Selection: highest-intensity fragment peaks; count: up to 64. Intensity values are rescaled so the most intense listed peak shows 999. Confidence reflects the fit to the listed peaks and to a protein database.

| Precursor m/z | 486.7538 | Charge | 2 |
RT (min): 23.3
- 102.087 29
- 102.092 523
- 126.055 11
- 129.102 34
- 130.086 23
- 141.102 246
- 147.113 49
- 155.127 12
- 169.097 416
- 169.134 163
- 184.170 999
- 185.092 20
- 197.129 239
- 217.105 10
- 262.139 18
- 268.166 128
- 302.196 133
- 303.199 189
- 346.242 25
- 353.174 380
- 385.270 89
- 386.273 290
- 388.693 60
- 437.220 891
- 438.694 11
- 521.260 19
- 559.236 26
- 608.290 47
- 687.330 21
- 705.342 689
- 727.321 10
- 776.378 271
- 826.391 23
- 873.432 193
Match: VPAPSTSADK
Confidence: 99%
PTMs: none; Organism: Homo sapiens; Observed mass: 971.493 Da; Residues the ladder does not order: T6-A8
Ions assigned: {"y1-H2O": 129.102, "y1-NH3": 130.086, "int PA-CO": 141.102, "y1": 147.113, "int PA": 169.097, "a2": 169.134, "int PS": 185.092, "b2": 197.129, "y2": 262.139, "b3": 268.166, "y7++": 353.174, "y8++": 388.693, "y9++": 437.220, "y5": 521.260, "int PSTSAD": 559.236, "y6": 608.290, "y7-H2O": 687.330, "y7": 705.342, "y8": 776.378, "b9": 826.391, "y9": 873.432}

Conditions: The sample originates from Homo sapiens. The sample: material: cells; strain: 143B.TK- and its rho0 derivative (mixed); method: SILAC labelling, Q Exactive; silac mix: rho0 cells versus parental 143B.TK- cells. The peptide ions were fragmented by HCD.